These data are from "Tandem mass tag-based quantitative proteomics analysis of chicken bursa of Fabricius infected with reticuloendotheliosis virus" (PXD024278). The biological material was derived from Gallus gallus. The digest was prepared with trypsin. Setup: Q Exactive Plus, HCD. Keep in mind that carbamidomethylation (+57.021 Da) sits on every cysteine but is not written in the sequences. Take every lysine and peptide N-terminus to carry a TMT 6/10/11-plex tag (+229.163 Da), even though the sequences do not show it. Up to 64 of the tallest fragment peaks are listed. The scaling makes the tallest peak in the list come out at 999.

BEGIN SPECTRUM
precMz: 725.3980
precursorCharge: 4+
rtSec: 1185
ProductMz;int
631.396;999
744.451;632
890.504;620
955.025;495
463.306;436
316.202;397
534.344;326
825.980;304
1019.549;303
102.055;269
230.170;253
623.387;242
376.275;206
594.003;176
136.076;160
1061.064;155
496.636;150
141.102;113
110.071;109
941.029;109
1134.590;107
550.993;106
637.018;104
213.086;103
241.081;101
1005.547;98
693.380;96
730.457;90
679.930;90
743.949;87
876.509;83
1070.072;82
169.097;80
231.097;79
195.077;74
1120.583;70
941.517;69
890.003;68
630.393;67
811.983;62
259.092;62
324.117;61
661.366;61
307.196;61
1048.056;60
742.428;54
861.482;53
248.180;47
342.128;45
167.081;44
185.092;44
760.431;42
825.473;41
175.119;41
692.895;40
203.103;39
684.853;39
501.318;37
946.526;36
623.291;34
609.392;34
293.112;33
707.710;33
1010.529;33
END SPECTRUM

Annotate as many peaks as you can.
y(1) +K = 376.275 | y(2) +S = 463.306 | y(3) +A = 534.344 | y(4) +P = 631.396 | y(4)++ = 316.202 | y(5) +E = 760.431 | y(6) +T = 861.482 | b(6)++ = 623.387 | b(7)++ +I = 679.930 | b(8)++ +E = 744.451 | b(8)+++ = 496.636 | b(9)++ +Y = 825.980 | b(9)+++ = 550.993 | b(10)++ +E = 890.504 | b(10)+++ = 594.003 | b(11)++ +E = 955.025 | b(11)+++ = 637.018 | b(12)++ +E = 1019.549 | b(13)++ +T = 1070.072 | b(14)++ +E = 1134.590 | y(4)-H2O++ = 307.196 | y(5)-H2O = 742.428 | b(13)-H2O++ = 1061.064 | int(PA-CO) = 141.102 | int(PA) = 169.097 | int(ET-CO) = 203.103 | int(ET-H2O) = 213.086 | int(ET) = 231.097 | int(EE-H2O) = 241.081 | int(EE) = 259.092 | int(EY) = 293.112 | imm. E = 102.055 | imm. Y = 136.076 | cleaved tag = 230.170

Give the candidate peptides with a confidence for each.
  KRPYIEIEYEEETEPASK: 0.99

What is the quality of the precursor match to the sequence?
Taking 725.3980 as the calculated m/z, the error equals -0.1 ppm.

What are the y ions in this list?
y1, y2, y3, y4, y5 and y6.

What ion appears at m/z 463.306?
The ion observed at m/z 463.306 is y(2). It represents the last 2 residues (SK), charge 1+.

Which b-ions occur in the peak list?
b6, b7, b8, b9, b10, b11, b12, b13 and b14.